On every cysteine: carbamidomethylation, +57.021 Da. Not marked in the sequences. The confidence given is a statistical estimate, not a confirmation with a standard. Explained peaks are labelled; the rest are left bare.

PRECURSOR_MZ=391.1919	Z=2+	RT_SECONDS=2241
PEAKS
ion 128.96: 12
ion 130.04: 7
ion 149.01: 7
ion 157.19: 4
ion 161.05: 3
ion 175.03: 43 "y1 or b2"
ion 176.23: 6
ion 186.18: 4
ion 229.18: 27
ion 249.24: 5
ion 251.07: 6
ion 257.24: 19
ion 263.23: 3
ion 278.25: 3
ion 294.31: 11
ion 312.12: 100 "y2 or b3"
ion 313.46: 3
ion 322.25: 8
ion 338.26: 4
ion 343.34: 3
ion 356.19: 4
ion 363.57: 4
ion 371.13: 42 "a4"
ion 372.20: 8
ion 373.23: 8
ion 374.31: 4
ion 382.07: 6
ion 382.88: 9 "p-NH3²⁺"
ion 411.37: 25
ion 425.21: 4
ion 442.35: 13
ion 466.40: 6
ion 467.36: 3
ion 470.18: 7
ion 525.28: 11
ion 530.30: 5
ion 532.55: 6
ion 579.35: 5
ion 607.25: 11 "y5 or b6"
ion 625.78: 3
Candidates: {"SSHSAHR": 0.80}

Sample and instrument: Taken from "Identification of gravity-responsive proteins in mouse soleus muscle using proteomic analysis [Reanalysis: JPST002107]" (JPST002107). Sample origin: Mus musculus. Soleus muscle proteins, apparently split into soluble and insoluble fractions, tryptic digestion, LC-MS/MS data-dependent acquisition on LTQ Orbitrap Elite; Mascot search against UniProt, 1% FDR; label-free quantification in Progenesis. The peptides result from digestion with trypsin. Mass spectrometer LTQ Orbitrap Elite, fragmentation CID. MS2 resolution: low (0.5 m/z tolerance).